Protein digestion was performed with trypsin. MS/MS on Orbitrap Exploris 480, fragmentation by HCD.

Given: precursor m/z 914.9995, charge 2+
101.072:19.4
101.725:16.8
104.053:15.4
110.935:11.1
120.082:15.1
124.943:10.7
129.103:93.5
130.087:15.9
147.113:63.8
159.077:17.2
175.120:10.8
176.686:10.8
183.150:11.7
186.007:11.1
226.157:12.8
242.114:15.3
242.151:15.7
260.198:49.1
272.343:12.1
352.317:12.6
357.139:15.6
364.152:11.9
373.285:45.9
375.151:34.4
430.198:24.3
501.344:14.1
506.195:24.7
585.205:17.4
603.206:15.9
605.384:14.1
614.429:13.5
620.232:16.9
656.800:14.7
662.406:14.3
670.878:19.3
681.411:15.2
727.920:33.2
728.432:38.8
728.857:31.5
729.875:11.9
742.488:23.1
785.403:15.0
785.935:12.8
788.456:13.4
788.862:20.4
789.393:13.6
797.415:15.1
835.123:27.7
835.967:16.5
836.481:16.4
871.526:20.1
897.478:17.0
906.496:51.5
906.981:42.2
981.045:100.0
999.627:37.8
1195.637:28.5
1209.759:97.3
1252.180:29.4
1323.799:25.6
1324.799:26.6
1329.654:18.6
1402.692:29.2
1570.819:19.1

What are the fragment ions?
y(1) +K at 147.113 | y(2) +L at 260.198 | y(3) +L at 373.285 | y(4) +Q at 501.344 | y(5) +L at 614.429 | y(6) +Q at 742.488 | y(7) +E at 871.526 | y(8) +K at 999.627 | y(10) +PI at 1209.759 | y(10)++ at 605.384 | y(11) +N at 1323.799 | y(11)++ at 662.406 | y(12)++ +M at 727.920 | y(14)++ +TD at 835.967 | b(2) +GT at 159.077 | b(4) +TD at 375.151 | b(5) +M at 506.195 | b(6) +N at 620.232 | b(13)++ at 728.857 | b(14)++ +L at 785.403 | y(1)-H2O at 129.103 | y(1)-NH3 at 130.087 | b(3)-H2O at 242.114 | b(4)-H2O at 357.139 | b(6)-NH3 at 603.206 | precursor-NH3++ at 906.496 | internal-QL at 242.151 | Imm-Q at 101.072 | Imm-M at 104.053 | y(11) isotope at 1324.799

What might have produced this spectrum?
GTTDMNPIKEQLQLLK
Estimated confidence: confident, 99%
Not ruled out: none